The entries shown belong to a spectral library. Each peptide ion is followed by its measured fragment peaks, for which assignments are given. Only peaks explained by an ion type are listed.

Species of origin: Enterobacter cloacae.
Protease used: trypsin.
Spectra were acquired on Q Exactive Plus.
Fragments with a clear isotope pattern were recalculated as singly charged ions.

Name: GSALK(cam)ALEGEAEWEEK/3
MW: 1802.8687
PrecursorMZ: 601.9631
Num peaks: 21
129.103 43 y1-H2O
145.061 16 b2
147.113 20 y1
159.092 39 imm W
198.088 23 b3-H2O
258.145 22 y2-H2O
276.156 30 y2
387.192 23 y3-H2O
405.199 18 y3
585.341 47 b6
591.281 100 y4
698.424 21 b7
702.310 16 y5-H2O
720.321 46 y5
791.359 96 y6
827.463 15 b8
977.424 65 y8
1088.450 13 y9-H2O
1106.471 23 y9
1290.592 16 y11
1475.701 20 y12
Probability: 0.85